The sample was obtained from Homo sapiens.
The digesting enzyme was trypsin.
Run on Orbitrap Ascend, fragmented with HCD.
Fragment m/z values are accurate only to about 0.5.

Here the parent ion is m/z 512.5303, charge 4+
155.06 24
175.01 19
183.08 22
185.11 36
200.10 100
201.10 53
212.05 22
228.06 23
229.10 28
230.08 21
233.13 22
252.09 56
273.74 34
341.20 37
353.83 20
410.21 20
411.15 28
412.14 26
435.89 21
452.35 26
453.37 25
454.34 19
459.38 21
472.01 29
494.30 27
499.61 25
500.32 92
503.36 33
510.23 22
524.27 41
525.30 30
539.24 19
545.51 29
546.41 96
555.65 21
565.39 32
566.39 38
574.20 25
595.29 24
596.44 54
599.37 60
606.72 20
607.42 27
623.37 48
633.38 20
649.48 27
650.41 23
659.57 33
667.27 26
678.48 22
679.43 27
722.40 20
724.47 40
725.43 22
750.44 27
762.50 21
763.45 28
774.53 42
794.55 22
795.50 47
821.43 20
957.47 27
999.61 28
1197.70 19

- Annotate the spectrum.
  155.06 (y1+); 200.10 (a2+); 228.06 (b2+); 273.74 (y4++); 410.21 (b4-H2O+); 500.32 (y8++); 546.41 (y4+); 599.37 (y10++); 659.57 (y5+); 724.47 (y12++); 774.53 (y6+); 999.61 (y8+); 1197.70 (y10+)

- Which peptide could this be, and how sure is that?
  NLVTGDHIPTPQDLPQR[Label:13C(6)15N(4)]K[Label:13C(6)15N(2)] [confident, 99%]

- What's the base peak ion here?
  At m/z 200.10 the ion is a2+, which denotes the first 2 residues (NL), charge 1+, minus CO.